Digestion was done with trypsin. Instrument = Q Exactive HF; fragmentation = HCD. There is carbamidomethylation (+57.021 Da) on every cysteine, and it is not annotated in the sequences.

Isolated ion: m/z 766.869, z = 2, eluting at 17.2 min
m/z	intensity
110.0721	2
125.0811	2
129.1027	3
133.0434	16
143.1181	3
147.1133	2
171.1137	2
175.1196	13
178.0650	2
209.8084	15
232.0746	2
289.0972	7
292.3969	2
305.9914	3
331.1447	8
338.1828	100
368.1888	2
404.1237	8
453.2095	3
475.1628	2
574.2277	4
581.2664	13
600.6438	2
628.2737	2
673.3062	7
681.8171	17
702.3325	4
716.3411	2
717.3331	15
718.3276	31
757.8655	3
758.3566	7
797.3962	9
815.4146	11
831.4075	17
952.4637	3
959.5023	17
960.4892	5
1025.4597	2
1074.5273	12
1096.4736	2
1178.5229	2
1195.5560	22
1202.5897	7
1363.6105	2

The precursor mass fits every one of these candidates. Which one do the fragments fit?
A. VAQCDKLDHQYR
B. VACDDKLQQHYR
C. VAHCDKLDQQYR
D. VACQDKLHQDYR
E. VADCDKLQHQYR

(D)

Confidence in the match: 0.99
Labelled peaks:
mz,ion
110.07,imm. H
133.04,imm. C(cam)
143.12,a2
171.11,b2
175.12,y1
232.07,int AC
289.10,int CQ
331.14,b3
338.18,y2
404.12,int CQD
453.21,y3
475.16,int ACQD
574.23,b5
581.27,y4
673.31,y10-17^2
681.82,y10^2
702.33,b6
717.33,y11^2
718.33,y5
757.87,precursor-18^2
758.36,precursor-17^2
797.40,b7-18
815.41,b7
831.41,y6
952.46,b8
959.50,y7
1074.53,y8
1178.52,b10-17
1195.56,b10
1202.59,y9